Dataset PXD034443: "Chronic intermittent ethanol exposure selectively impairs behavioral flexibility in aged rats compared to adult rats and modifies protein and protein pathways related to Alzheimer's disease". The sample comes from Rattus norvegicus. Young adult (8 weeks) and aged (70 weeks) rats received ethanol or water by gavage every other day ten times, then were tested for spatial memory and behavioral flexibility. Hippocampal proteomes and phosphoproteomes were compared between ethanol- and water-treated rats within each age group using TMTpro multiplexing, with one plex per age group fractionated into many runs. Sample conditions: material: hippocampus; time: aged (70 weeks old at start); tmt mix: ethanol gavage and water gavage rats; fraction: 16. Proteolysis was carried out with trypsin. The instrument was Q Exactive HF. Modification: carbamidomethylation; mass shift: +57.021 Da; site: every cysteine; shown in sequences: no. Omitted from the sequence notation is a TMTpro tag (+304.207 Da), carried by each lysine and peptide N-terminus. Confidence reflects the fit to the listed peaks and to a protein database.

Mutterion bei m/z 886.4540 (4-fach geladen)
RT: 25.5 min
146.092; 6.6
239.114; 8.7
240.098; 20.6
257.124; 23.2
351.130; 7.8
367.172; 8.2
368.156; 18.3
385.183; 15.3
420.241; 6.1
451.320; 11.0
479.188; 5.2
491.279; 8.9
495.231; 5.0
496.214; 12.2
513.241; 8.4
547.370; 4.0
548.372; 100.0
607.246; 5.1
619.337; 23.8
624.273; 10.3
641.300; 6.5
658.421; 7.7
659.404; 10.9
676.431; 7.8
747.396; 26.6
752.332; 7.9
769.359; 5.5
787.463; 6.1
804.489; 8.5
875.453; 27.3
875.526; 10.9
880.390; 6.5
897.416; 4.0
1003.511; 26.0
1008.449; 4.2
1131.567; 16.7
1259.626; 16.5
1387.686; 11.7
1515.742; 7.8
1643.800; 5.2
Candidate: DAQQQQQQQQQQQQQQQQQAQQPK
Posterior probability: 99%
Mods: only the fixed ones
Monoisotopic mass: 3541.7867 Da
Error: +0.0 ppm
Intensity explained: 72%
Backbone bonds with an ion: 16 of 23
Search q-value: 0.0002
Residues whose order the peaks leave open: none
Labelled peaks: y1 (451.320) | y2 (548.372) | y3 (676.431) | y4 (804.489) | y5 (875.526) | b1 (420.241) | b2 (491.279) | b3 (619.337) | b4 (747.396) | b5 (875.453) | b6 (1003.511) | b7 (1131.567) | b8 (1259.626) | b9 (1387.686) | b10 (1515.742) | b11 (1643.800) | y3-H2O (658.421) | y3-NH3 (659.404) | y4-NH3 (787.463) | internal-QQ (257.124) | internal-QQQ (385.183) | internal-QQQQ (513.241)